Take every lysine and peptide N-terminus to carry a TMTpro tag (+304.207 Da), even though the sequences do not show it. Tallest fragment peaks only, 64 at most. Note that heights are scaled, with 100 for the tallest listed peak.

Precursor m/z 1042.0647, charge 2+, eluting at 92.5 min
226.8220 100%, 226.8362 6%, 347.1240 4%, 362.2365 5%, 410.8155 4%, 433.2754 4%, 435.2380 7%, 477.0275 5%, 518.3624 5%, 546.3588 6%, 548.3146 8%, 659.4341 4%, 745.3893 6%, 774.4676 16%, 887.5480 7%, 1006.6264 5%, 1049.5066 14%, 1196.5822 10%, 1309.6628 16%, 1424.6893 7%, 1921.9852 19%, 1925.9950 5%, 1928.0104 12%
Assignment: GALLDLFPMGSELPYR, near certain, 99%
Modified residues: only the fixed ones
Formula: C90[13C]7H152N20[15N]2O26S
Theoretical neutral mass: 2082.1144 Da
Matched intensity: 40%
Bonds covered: 9 of 15
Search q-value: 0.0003
Identified fragments:
b1: 362.2365
b2: 433.2754
y3: 435.2380
a3: 518.3624
b3: 546.3588
y4: 548.3146
b4: 659.4341
b5: 774.4676
b6: 887.5480
y9: 1049.5066
y10: 1196.5822
y11: 1309.6628
y12: 1424.6893

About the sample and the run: Enzyme: trypsin. Run on Orbitrap Fusion Lumos.